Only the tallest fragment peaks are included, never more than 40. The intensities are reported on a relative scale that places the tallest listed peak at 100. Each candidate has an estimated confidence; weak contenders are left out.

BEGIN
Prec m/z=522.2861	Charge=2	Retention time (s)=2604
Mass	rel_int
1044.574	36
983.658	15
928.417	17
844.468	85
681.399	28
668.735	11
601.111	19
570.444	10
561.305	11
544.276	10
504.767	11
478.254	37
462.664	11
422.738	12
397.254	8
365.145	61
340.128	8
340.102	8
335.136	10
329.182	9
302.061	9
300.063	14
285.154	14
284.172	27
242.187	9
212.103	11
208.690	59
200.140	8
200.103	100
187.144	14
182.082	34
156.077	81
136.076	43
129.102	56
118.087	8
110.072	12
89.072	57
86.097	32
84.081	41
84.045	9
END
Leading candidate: AQYGNILKH
Probability: 0.99
Calculated monoisotopic mass: 1042.5560 Da
Mass error: +1.6 ppm
Share of listed intensity explained: 52%
Cleavages seen: 5 of 8
Protein match: Nucleoporin NUP35 (NUP35, Q8NFH5)
Residues whose order the peaks leave open: A1-Q2, G4-I6
Ions assigned:
mz,ion
84.045,Imm-Q-NH3
84.081,Imm-K-NH3
86.097,Imm-L/I
110.072,Imm-H
136.076,Imm-Y
156.077,y1
200.103,b2
242.187,internal LK
284.172,y2
285.154,internal GNI
335.136,internal YGN
397.254,y3
422.738,y7++
478.254,y8-NH3++
681.399,y6
844.468,y7

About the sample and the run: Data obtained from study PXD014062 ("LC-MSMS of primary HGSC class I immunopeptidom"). Source species: Homo sapiens. Conditions of this sample: material: ovarian tumor tissue; clinical group: high-grade serous ovarian carcinoma; extract: MHC class I immunoprecipitated peptides (W6/32). The peptides went into the measurement without being digested by a protease. Mass spectrometer used: Q Exactive HF.